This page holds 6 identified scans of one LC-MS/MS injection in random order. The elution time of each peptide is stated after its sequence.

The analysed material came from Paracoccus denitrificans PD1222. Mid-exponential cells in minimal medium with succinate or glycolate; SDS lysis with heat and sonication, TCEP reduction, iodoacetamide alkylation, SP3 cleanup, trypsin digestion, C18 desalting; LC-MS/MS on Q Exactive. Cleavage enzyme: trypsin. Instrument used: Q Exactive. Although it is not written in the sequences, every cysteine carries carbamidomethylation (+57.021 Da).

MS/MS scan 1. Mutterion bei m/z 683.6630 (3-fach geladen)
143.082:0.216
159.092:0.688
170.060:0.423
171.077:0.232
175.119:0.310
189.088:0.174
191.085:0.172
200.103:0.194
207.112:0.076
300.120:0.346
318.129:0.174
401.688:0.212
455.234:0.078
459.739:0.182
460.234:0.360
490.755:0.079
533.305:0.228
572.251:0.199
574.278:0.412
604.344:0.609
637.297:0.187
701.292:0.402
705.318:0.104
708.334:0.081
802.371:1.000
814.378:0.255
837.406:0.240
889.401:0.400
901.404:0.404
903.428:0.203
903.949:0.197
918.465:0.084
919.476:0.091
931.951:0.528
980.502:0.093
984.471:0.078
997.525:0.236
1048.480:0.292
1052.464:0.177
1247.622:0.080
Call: WGGATRPTVAYSPMNPGMR
Match probability: 99%
Annotation:
175.119  y1 +R
460.234  y4 +PGM
574.278  y5 +N
705.318  y6 +M
802.371  y7 +P
401.688  y7++
889.401  y8 +S
1052.464  y9 +Y
931.951  y18++
997.525  b10
1247.622  b12 +YS
455.234  b9-NH3++
980.502  b10-NH3
490.755  b10-NH3++
159.092  immonium W
tR = 55.8 min

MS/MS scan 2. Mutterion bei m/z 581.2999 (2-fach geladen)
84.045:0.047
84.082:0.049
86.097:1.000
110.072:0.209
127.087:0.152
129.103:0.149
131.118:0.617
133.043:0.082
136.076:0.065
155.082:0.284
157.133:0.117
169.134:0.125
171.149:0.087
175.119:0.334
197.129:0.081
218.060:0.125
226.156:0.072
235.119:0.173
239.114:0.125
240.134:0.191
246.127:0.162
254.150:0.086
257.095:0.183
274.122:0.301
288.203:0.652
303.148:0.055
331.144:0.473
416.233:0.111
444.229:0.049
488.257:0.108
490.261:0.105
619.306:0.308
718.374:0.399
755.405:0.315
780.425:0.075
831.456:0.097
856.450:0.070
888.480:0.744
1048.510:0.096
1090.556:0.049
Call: LCGLVESDIR
Match probability: 99%
Annotation:
175.119  y1 +R
288.203  y2 +I
490.261  y4 +SD
619.306  y5 +E
718.374  y6 +V
831.456  y7 +L
416.233  y7++
888.480  y8 +G
1048.510  y9 +C
274.122  b2 +LC
331.144  b3 +G
444.229  b4 +L
246.127  a2
303.148  a3
218.060  internal-CG
84.045  immonium E-H2O
86.097  immonium L/I
133.043  immonium C(cam)
tR = 49.5 min

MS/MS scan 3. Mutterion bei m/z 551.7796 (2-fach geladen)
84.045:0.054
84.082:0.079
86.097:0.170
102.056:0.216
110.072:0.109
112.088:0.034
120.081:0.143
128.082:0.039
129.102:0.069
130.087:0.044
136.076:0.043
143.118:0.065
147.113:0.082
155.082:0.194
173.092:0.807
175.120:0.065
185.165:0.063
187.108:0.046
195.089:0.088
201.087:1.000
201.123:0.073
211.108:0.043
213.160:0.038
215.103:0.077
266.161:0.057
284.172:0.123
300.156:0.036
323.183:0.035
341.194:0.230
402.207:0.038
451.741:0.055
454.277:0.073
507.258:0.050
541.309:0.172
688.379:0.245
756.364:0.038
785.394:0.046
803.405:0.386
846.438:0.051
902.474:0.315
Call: AEVDFSIGHK
Match probability: 99%
Annotation:
147.113  y1 +K
284.172  y2 +H
341.194  y3 +G
454.277  y4 +I
541.309  y5 +S
688.379  y6 +F
803.405  y7 +D
402.207  y7++
902.474  y8 +V
451.741  y8++
201.087  b2 +AE
300.156  b3 +V
129.102  y1-H2O
130.087  y1-NH3
266.161  y2-H2O
323.183  y3-H2O
785.394  y7-H2O
507.258  y9-H2O++
173.092  a2
187.108  internal-VD-CO
195.089  internal-GH
201.123  internal-SI
215.103  internal-VD
84.045  immonium E-H2O
84.082  immonium K-NH3
86.097  immonium L/I
102.056  immonium E
110.072  immonium H
120.081  immonium F
tR = 36.8 min

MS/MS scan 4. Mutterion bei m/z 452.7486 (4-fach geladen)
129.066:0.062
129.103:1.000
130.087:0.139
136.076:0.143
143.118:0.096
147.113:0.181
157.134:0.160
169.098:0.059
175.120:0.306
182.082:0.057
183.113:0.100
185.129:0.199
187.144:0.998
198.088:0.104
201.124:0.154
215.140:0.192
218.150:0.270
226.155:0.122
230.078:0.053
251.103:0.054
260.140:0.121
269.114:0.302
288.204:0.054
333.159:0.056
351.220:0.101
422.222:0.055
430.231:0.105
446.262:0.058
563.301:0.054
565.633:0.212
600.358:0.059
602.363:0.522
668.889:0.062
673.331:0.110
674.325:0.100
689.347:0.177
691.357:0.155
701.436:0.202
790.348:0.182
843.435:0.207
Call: INDEHQIEKVGEKLR
Match probability: 99%
Annotation:
175.120  y1 +R
288.204  y2 +L
602.363  y5 +GEK
701.436  y6 +V
351.220  y6++
600.358  y10++
668.889  y11++ +H
446.262  y11+++
565.633  y14+++ +NDE
tR = 28.2 min

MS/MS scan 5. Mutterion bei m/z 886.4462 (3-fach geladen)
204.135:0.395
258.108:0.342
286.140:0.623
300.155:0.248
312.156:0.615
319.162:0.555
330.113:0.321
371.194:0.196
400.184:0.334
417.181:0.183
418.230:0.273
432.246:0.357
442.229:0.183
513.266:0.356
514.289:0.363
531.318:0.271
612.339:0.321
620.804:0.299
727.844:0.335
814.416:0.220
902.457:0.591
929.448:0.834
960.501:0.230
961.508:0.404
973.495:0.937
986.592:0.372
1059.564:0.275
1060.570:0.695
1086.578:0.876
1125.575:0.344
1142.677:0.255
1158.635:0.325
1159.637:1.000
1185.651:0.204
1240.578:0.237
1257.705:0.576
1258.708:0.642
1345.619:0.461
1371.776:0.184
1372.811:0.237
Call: KSAQVNWDPVDMTVLANEQVIDGK
Match probability: 99%
Annotation:
204.135  y2 +GK
319.162  y3 +D
432.246  y4 +I
531.318  y5 +V
902.457  y8 +NEQ
973.495  y9 +A
1086.578  y10 +L
1185.651  y11 +V
814.416  b7
929.448  b8 +D
1125.575  b10 +PV
620.804  b11++ +D
727.844  b13-H2O++
258.108  internal-EQ
286.140  internal-IDG
312.156  internal-DPV
Apparently also in the isolation window: AAAGELVVVDSLNIAEAK/2 at m/z 885.49, with b5 400.184, y4 418.230, b6 513.266, b7 612.339, y9 960.501, y10 1059.564, y11 1158.635, y12 1257.705
tR = 98.8 min

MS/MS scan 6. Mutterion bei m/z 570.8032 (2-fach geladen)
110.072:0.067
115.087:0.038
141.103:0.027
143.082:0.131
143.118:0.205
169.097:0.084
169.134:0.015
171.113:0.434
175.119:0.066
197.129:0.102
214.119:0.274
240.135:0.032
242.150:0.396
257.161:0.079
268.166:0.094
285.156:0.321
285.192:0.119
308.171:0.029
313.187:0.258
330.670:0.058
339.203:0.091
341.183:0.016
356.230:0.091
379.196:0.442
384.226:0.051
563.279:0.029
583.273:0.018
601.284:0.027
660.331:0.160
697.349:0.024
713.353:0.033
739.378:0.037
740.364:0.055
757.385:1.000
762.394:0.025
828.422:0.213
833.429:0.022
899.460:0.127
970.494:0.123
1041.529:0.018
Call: VAAAAPPTTGER
Match probability: 99%
Annotation:
175.119  y1 +R
563.279  y5
660.331  y6 +P
330.670  y6++
757.385  y7 +P
379.196  y7++
828.422  y8 +A
899.460  y9 +A
970.494  y10 +A
1041.529  y11 +A
171.113  b2 +VA
242.150  b3 +A
313.187  b4 +A
384.226  b5 +A
739.378  y7-H2O
740.364  y7-NH3
143.118  a2
285.192  a4
356.230  a5
115.087  internal-AA-CO
141.103  internal-AP-CO
143.082  internal-AA
169.097  internal-AP
214.119  internal-AAA
240.135  internal-AAP
285.156  internal-AAAA
583.273  internal-PPTTGE
tR = 16.4 min